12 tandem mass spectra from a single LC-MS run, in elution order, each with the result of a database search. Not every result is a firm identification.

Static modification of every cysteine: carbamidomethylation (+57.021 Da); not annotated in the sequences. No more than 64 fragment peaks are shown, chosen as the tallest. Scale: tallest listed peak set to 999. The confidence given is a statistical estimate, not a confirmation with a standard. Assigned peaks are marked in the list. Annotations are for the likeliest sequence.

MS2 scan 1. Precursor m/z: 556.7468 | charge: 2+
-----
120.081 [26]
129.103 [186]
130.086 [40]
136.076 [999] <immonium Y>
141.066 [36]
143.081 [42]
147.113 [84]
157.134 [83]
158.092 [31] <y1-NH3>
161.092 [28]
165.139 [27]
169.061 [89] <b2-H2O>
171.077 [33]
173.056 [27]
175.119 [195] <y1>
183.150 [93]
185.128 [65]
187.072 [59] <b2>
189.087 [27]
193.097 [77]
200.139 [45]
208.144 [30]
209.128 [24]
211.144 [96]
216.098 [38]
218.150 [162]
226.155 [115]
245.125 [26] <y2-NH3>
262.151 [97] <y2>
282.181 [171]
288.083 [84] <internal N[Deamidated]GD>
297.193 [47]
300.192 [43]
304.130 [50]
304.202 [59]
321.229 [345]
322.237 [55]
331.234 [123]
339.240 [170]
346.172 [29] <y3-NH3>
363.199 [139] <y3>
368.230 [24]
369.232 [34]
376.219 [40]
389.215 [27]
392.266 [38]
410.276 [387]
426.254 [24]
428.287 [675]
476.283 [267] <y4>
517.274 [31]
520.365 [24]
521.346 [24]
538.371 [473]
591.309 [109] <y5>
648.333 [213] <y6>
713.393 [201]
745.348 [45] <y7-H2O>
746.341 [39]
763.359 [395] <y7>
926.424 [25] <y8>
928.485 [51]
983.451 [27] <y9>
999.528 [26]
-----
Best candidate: EGYN[Deamidated]GDLTSR (prob. 65%); or EGYN[Deamidated]GDITSR (prob. 35%)
The sequence fits with Ile and with Leu.

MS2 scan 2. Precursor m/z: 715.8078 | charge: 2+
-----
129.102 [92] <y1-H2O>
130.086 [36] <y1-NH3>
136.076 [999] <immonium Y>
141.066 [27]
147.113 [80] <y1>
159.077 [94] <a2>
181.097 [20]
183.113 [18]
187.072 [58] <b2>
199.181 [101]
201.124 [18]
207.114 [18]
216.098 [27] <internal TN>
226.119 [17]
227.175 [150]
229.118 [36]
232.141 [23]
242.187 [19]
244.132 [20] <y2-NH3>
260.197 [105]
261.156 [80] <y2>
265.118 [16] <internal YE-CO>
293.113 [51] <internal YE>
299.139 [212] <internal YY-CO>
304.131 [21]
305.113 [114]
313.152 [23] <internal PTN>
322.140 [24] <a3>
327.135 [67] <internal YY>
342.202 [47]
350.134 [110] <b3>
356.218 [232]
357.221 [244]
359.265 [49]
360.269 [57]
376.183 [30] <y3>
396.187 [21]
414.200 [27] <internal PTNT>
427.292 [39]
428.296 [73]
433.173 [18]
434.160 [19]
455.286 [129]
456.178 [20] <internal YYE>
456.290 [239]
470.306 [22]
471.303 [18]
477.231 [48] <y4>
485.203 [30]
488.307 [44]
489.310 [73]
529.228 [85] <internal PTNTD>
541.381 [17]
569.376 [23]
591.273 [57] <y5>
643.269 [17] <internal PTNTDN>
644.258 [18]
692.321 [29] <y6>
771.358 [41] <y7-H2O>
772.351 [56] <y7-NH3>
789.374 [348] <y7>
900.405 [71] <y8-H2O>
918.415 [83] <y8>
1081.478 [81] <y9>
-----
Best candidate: N[Deamidated]AYYEPTNTDNK (prob. 98%)

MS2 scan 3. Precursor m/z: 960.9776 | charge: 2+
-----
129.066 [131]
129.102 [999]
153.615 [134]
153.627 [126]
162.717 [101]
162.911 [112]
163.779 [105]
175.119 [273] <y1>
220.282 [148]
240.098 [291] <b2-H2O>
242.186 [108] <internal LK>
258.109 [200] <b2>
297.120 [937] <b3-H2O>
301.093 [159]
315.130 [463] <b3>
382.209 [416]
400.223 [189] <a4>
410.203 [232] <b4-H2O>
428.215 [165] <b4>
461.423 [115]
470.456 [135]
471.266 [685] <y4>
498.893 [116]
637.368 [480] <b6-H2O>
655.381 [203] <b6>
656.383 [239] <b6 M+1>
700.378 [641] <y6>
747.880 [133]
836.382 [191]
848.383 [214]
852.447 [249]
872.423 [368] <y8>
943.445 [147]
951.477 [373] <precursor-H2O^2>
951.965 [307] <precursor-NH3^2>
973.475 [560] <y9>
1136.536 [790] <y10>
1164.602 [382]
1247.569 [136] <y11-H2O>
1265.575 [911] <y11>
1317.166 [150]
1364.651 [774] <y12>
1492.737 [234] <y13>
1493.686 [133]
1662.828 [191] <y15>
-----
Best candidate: EQGLKVEYTGDTQPAQR with an M+1 precursor (prob. 99%)

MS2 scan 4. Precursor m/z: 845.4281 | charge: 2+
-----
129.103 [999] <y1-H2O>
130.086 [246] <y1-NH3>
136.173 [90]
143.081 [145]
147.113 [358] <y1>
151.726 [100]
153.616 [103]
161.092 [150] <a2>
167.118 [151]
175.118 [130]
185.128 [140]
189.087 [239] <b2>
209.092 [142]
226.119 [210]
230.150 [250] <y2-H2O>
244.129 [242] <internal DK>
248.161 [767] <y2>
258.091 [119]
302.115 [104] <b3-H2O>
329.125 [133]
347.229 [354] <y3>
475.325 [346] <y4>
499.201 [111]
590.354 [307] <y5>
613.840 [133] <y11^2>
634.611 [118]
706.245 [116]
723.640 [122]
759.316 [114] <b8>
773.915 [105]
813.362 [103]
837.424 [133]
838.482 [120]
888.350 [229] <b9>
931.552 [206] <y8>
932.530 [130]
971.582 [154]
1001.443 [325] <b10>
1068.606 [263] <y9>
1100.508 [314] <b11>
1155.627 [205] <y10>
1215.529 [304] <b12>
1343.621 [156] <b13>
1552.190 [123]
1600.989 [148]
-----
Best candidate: STMGSASHELVDKVTK (prob. 99%)

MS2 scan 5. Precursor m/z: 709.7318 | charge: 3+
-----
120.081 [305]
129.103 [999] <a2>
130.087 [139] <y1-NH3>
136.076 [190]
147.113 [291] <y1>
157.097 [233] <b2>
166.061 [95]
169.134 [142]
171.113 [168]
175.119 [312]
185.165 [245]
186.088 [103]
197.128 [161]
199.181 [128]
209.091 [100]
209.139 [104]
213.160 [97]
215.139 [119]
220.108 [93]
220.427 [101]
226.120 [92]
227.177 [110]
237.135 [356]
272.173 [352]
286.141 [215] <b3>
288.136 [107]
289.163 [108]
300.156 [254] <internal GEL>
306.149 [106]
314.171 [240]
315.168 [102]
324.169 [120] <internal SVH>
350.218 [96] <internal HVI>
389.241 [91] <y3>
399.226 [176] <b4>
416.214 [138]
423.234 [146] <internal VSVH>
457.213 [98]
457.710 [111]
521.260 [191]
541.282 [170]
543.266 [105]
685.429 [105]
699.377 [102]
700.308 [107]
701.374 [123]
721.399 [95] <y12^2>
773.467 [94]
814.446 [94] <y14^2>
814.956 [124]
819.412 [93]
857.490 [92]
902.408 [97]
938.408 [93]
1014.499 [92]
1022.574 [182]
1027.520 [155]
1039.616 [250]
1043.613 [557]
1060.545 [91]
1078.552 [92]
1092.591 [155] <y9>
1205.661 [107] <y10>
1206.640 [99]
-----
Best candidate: VGELVSVHVIPRPHTDIEK with an M+2 precursor (prob. 99%)

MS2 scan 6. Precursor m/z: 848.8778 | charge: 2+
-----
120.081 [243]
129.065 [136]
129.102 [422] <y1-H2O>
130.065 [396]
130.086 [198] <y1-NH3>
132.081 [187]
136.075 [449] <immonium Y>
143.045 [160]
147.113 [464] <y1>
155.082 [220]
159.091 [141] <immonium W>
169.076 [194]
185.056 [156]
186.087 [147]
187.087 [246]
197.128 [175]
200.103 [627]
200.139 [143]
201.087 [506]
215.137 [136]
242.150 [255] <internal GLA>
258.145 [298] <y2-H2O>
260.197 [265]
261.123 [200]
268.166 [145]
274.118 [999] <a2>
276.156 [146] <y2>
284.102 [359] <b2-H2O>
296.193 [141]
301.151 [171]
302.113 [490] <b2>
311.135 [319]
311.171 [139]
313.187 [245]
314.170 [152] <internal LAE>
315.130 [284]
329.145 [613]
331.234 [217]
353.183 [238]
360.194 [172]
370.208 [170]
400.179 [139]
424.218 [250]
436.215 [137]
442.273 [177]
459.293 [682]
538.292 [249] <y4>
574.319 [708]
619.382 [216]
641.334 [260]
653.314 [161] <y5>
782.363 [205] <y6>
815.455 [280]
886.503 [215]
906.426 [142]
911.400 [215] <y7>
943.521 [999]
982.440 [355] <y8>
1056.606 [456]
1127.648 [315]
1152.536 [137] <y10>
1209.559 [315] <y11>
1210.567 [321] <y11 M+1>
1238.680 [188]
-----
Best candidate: DWGQGGLAEEDYVEK with an M+1 precursor (prob. 98%)

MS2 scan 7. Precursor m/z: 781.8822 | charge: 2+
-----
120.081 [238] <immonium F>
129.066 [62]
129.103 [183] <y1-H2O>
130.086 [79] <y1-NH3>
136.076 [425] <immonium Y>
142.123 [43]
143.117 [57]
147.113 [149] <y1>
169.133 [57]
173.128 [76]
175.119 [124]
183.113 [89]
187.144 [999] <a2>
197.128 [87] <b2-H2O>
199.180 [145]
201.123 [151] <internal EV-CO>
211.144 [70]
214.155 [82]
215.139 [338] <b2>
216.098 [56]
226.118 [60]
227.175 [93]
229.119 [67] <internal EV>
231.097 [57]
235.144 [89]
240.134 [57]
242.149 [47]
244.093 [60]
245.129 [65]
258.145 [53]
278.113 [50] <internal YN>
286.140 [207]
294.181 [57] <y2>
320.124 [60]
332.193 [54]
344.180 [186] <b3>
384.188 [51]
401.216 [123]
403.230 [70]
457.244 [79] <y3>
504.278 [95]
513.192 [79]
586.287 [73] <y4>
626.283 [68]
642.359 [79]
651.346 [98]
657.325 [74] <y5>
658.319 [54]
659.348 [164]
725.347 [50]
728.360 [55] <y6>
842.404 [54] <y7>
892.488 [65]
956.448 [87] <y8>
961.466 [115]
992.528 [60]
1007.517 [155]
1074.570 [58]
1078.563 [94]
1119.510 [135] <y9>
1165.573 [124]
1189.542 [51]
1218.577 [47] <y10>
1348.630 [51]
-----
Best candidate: TIEVYNNAAEYFK with an M+1 precursor (prob. 99%)

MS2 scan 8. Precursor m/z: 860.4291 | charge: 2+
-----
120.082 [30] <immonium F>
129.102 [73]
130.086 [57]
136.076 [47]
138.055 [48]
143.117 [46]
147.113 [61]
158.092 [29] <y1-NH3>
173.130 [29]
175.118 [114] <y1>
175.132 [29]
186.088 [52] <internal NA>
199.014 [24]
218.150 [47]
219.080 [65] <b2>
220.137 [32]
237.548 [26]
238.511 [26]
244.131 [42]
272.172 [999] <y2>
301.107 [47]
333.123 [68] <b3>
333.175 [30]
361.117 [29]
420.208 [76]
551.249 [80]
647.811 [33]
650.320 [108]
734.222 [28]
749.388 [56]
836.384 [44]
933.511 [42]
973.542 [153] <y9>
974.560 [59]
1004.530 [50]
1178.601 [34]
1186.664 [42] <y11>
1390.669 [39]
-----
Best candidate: AM[Oxidation]NAENVGALFVVDPR with an M+1 precursor (prob. 75%); or other (prob. 25%)

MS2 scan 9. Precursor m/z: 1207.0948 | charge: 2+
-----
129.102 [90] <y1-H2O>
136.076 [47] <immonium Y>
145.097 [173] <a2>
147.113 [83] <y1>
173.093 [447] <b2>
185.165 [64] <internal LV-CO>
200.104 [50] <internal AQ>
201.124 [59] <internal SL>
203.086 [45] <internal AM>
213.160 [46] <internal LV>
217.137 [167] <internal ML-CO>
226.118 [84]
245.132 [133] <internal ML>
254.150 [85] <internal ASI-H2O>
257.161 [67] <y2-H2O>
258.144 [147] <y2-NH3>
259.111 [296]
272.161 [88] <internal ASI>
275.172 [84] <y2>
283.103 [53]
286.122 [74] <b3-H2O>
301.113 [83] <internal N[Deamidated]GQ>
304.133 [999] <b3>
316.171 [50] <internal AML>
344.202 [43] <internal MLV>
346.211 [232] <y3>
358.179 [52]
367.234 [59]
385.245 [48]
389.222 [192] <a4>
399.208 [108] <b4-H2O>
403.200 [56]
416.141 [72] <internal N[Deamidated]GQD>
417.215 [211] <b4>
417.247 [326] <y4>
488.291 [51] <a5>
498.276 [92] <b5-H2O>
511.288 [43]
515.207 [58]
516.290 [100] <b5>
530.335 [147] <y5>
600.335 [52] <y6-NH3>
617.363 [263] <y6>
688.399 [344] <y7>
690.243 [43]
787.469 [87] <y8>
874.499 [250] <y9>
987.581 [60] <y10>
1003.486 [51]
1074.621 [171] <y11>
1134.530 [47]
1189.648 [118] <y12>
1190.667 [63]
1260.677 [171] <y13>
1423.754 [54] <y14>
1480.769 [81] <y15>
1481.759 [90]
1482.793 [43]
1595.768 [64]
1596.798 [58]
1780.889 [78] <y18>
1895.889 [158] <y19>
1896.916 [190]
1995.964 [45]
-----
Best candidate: TAMLVN[Deamidated]GQDGYADSLSVASIAAQK with an M+2 precursor (prob. 90%)

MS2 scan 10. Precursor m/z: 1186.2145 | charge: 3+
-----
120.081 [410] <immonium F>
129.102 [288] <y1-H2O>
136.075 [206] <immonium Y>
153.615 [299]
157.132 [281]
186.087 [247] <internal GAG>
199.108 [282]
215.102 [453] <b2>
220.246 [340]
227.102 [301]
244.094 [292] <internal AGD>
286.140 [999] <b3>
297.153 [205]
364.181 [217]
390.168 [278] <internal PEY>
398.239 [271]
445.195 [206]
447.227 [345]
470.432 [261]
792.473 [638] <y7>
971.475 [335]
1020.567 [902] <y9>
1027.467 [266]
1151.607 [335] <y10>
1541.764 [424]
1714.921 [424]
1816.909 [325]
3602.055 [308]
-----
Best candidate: VDAIGAGDQGMMFGFATNETPEYMPMPINLAHK with an M+3 precursor (prob. 50%); or VDAIGAGDQGMMFGFATN[Deamidated]ETPEYMPMPINLAHK with an M+2 precursor (prob. 5%); or other (prob. 45%)
The extra dalton could be deamidation or an isotope peak.

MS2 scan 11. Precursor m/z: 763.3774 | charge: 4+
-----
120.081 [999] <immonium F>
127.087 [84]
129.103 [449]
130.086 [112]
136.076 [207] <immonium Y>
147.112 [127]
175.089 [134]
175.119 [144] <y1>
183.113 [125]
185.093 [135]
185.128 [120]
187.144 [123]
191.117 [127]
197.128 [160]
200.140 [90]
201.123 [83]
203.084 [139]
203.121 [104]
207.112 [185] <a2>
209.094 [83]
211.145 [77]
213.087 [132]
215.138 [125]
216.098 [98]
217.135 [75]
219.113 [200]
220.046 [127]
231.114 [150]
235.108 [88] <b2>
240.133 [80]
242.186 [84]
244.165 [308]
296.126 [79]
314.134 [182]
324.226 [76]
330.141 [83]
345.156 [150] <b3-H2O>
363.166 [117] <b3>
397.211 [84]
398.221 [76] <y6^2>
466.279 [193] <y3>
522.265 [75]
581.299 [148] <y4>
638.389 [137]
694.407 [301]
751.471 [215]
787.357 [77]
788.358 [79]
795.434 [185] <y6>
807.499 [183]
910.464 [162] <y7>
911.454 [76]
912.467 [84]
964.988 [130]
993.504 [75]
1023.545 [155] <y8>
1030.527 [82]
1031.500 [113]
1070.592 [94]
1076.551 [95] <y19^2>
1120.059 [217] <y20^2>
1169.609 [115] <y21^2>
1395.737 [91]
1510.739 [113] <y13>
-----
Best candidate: FSQFAMVSAEEALKDSGLDLDTLDKYR with an M+1 precursor (prob. 99%)

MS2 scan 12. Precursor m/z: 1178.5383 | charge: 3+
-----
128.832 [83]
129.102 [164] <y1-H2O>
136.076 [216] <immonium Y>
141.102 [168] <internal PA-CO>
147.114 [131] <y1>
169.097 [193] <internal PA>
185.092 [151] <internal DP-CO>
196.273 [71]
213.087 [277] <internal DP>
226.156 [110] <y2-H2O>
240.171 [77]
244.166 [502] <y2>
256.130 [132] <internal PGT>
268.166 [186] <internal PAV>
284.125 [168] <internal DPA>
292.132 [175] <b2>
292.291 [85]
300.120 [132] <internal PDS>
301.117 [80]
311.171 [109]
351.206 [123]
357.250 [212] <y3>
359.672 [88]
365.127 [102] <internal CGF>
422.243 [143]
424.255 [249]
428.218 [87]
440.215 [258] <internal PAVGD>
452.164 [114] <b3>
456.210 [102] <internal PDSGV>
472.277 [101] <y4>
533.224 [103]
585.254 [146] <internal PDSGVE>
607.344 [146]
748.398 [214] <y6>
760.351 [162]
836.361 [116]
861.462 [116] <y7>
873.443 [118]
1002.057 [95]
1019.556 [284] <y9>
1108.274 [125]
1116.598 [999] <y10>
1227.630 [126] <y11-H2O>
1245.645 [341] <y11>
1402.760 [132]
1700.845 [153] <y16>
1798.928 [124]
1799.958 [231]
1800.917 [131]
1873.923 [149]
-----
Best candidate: YQCSVCGFIYDPAVGDPDSGVEPGTLFEDLPK with an M+1 precursor (prob. 90%)

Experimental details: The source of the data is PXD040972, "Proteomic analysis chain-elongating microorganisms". Recorded for this sample: organism: Clostridium kluyveri-dominated enrichment culture; material: cell pellet; medium: mineral medium. The peptides come from proteins digested with trypsin. Spectra were acquired by HCD fragmentation; the instrument was Q Exactive.